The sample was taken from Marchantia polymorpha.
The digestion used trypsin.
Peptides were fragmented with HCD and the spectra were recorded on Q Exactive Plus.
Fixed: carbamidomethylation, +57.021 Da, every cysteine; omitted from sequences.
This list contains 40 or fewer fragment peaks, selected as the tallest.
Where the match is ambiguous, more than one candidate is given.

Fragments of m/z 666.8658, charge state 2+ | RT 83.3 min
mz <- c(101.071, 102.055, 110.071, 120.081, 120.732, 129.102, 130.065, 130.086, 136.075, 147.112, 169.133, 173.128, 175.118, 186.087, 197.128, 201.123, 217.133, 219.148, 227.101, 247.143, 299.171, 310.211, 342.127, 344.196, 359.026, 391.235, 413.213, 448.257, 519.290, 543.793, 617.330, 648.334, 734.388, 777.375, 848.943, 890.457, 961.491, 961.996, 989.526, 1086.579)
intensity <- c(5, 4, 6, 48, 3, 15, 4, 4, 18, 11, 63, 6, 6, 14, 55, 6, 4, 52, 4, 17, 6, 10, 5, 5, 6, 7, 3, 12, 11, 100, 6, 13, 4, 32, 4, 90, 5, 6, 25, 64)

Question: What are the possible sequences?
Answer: VFPVIEEAGPFK
Reliability: 99%

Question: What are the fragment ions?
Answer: 543.793 = y10²⁺, 890.457 = y8, 1086.579 = y10, 169.133 = PV-CO internal, 197.128 = PV internal, 219.148 = a2, 120.081 = Imm-F, 777.375 = y7, 989.526 = y9, 247.143 = b2, 129.102 = y1-H2O, 648.334 = y6, 448.257 = y4, 147.112 = y1, 519.290 = y5, 310.211 = PVI internal, 391.235 = y3, 617.330 = y11²⁺, 344.196 = b3, 130.086 = y1-NH3, 102.055 = Imm-E

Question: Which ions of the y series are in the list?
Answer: y1, y3, y4, y5, y6, y7, y8, y9, y10 and y11.

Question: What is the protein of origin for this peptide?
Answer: MHD domain-containing protein (AXG93_1962s1760, A0A176WE10), residues 299 to 310.